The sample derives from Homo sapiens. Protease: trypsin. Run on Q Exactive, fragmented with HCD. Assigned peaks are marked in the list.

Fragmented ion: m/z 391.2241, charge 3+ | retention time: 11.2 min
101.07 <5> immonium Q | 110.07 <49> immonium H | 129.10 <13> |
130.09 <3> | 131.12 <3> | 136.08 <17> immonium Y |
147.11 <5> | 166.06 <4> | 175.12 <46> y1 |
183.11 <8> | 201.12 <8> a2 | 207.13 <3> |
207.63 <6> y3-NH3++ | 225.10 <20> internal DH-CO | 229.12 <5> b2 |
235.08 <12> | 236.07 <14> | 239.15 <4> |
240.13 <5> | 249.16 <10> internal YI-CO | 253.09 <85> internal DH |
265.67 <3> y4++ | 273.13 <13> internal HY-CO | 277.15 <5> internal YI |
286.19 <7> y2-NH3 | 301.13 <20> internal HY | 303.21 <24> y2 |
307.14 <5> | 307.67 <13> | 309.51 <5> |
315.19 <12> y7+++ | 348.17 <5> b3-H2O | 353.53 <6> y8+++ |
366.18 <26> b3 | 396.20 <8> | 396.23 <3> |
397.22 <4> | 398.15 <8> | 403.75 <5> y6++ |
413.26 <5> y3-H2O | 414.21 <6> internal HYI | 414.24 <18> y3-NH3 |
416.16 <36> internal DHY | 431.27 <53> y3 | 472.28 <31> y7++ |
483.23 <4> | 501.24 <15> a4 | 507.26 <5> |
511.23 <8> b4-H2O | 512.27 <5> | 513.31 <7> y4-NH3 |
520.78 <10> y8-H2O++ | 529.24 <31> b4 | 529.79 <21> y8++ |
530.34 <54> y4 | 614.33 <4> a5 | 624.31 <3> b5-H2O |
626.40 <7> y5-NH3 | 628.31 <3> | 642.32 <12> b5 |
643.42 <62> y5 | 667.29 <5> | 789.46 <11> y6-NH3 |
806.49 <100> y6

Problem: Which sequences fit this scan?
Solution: IDHYIVQKR (0.99)